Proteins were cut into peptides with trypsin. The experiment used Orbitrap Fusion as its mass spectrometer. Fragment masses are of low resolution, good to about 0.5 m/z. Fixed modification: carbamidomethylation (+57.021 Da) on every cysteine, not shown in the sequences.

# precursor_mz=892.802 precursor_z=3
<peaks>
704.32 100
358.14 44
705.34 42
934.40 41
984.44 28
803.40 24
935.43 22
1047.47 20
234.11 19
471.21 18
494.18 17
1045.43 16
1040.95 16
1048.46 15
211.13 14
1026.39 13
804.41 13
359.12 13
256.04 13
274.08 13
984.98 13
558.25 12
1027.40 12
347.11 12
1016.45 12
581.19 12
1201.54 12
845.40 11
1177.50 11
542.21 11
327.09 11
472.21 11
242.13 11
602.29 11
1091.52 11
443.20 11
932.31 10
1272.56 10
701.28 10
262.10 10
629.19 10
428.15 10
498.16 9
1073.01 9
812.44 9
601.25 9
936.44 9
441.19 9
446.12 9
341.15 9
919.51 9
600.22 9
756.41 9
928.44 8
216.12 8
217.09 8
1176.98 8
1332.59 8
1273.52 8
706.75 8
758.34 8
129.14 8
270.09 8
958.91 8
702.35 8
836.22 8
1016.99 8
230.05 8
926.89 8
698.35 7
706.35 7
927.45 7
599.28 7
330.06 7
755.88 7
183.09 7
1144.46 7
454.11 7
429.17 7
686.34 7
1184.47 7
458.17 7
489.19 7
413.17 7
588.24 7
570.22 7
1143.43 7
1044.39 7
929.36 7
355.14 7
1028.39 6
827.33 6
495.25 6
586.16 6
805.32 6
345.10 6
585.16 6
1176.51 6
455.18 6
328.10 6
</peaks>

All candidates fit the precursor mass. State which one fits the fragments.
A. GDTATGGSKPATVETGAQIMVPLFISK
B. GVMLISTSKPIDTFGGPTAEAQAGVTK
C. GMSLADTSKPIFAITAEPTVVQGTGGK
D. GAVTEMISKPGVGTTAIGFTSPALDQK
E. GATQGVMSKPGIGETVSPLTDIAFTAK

Answer: A (GDTATGGSKPATVETGAQIMVPLFISK). The number of matched b and y ions is 15 for A, 5 for B, 10 for C, 11 for D and 6 for E.

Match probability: 99%
Interpreted peaks: 234.11 = y2, 256.04 = b3-H2O, 274.08 = b3, 327.09 = b4-H2O, 330.06 = y3-NH3, 345.10 = b4, 347.11 = y3, 446.12 = b5, 494.18 = y4, 495.25 = y4 isotope, 542.21 = b7-H2O, 588.24 = y10 2+, 629.19 = b8-H2O, 686.34 = y6-H2O, 704.32 = y6, 705.34 = y6 isotope, 803.40 = y7, 804.41 = y7 isotope, 928.44 = b20-H2O 2+, 934.40 = y8, 935.43 = y8 isotope, 1026.39 = b12-H2O or b22-H2O 2+, 1044.39 = b12, 1047.47 = y9, 1048.46 = y9 isotope, 1143.43 = b13, 1272.56 = b14, 1273.52 = b14 isotope